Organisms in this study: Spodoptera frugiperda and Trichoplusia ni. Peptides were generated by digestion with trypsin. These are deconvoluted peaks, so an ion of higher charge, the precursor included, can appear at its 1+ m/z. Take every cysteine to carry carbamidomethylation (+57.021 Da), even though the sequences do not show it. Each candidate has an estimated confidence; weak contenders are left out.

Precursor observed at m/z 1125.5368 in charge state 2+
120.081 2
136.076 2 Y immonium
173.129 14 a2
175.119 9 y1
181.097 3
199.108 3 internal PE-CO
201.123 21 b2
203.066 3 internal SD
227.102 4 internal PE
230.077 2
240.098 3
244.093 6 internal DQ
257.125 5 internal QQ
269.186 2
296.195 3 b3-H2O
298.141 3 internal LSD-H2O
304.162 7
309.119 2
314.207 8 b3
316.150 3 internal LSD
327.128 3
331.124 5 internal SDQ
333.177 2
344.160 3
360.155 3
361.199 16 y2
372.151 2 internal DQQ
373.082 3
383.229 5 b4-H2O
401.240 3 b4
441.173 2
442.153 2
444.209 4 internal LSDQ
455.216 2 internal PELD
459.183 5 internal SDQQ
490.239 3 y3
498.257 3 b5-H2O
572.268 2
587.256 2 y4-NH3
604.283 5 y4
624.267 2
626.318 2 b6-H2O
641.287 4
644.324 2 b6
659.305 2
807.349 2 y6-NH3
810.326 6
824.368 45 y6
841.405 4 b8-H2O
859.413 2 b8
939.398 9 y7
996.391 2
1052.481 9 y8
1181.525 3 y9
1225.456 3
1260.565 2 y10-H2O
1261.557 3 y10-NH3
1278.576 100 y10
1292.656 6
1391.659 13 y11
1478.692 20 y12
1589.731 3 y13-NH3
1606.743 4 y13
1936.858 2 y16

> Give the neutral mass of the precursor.
It comes to 2249.059 Da, via (m/z − 1.00728) × 2.

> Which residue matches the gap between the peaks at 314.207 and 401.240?
Here the gap is 87.033, a match for serine (S) with its residue mass of 87.032.

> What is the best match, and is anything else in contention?
SLLSDQQSLPELDGYNEWR
Probability correct: 0.99

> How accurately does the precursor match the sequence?
We calculate m/z 1125.5373, so the error is -0.4 ppm.

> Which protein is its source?
Alpha-(1,6)-fucosyltransferase isoform X1 (LOC118267390, A0A9R0DN98, Spodoptera frugiperda), residues 163 to 181 (not unique: other genes encoding it, 2).

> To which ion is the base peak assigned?
You are looking at y10 at m/z 1278.576, which corresponds to the last 10 residues (PELDGYNEWR), charge 1+.

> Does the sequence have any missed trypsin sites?
It has none.